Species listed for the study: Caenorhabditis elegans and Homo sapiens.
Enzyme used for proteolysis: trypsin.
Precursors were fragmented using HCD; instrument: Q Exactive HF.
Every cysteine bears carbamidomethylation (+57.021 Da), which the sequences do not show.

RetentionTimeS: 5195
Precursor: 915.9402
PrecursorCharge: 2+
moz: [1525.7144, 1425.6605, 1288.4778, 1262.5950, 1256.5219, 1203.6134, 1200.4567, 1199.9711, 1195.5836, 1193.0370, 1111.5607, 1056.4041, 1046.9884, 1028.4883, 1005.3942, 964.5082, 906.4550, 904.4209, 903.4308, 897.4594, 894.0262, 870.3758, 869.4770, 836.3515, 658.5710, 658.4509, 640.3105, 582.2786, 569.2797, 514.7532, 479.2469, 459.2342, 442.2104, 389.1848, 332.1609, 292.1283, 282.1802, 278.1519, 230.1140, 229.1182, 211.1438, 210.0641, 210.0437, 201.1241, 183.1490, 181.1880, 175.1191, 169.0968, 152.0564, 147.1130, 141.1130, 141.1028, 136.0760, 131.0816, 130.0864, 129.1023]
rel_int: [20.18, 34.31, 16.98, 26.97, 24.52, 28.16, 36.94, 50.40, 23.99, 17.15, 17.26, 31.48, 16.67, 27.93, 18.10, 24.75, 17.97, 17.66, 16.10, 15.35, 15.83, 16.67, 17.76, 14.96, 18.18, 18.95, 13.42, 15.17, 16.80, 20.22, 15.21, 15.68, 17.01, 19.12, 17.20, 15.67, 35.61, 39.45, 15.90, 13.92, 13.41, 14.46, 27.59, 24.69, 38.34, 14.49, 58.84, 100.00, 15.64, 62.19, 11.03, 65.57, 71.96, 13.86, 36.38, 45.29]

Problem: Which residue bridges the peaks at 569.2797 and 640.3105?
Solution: Peak-to-peak difference 71.0308; matches alanine (A), residue mass 71.0371.

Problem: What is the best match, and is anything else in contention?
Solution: VESRNELEAYAYQMK [99%]

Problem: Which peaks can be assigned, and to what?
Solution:
129.1023	y1-H2O
130.0864	y1-NH3
136.0760	immonium Y
147.1130	y1
201.1241	a2
229.1182	b2
278.1519	y2
389.1848	y3-NH3
514.7532	b9++
569.2797	y4
640.3105	y5
1028.4883	b9
1262.5950	b11
1425.6605	b12

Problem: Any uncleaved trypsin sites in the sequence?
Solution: The sequence shows 1: after R4.